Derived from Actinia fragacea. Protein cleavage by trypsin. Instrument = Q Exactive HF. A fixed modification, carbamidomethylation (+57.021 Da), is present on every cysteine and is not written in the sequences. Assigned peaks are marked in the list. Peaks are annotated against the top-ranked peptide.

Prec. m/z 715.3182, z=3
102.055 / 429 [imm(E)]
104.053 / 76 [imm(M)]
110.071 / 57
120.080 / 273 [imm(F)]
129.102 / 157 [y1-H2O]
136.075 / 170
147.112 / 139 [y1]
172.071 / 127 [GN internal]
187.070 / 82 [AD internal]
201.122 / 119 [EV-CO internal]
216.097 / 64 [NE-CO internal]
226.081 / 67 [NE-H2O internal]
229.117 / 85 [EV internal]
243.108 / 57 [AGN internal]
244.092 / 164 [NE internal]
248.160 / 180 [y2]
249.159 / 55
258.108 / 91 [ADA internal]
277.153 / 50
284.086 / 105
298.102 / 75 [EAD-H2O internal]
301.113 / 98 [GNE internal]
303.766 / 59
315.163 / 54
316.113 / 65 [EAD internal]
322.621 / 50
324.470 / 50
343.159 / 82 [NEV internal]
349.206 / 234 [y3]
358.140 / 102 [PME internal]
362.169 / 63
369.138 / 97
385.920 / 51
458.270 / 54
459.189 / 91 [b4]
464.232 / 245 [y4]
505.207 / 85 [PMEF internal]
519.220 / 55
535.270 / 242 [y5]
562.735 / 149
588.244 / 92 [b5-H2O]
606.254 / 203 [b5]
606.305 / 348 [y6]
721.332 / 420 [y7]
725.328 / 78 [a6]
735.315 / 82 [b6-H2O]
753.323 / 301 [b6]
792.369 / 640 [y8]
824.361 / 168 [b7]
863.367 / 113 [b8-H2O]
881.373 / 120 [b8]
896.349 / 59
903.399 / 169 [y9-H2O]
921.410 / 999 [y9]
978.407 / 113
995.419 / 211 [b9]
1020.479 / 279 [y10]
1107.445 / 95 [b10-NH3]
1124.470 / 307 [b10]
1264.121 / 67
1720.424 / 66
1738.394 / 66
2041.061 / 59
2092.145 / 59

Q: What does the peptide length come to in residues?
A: Number of residues: 20.

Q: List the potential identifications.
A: TPMEFFAGNEVEADAADTTK, 0.99

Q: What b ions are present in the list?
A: b4, b5, b6, b7, b8, b9 and b10.